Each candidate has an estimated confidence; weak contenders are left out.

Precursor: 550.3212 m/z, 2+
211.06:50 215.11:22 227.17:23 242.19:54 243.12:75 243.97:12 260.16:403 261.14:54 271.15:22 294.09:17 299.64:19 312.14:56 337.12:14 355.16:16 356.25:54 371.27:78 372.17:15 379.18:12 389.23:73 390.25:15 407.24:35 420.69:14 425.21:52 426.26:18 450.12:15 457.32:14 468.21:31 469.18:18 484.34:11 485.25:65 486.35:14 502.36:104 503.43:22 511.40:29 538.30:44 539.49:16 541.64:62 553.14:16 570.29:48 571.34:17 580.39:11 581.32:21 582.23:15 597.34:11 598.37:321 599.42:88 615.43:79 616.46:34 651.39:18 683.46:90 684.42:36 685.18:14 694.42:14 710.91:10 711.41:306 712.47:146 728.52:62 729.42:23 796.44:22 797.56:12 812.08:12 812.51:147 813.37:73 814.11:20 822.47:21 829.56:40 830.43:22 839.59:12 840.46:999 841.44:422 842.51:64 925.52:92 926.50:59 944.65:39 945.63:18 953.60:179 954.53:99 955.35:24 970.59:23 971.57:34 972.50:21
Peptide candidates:
#1 GAENLLIELK (confidence 45%)
#2 GAENLLEILK (confidence 30%)
Peak identities under the best match: y2-H2O 242.19; y2 260.16; y3-H2O 371.27; y3 389.23; y3 M+1 390.25; b5-NH3 468.21; b5 485.25; b5 M+1 486.35; y4 502.36; y4 M+1 503.43; a6 570.29; b6-NH3 581.32; b6 598.37; b6 M+1 599.42; y5 615.43; y5 M+1 616.46; a7 683.46; b7 711.41; b7 M+1 712.47; y6 728.52; y6 M+1 729.42; a8 812.51; b8-H2O 822.47; b8 840.46; b8 M+1 841.44; a9 925.52; b9 or y8-H2O 953.60; y8 971.57; y8 M+1 972.50

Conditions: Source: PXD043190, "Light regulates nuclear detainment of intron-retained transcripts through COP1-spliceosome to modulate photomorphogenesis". Organism: Arabidopsis thaliana. Conditions of this sample: genotype: DCS5 overexpression (YFP tag); treatment: immunoprecipitation bait DCS5 (YFP tag). The proteins were cleaved with trypsin. The spectra come from Orbitrap Fusion, and fragmentation was by HCD. The fragment scans are low resolution (about ±0.5 m/z).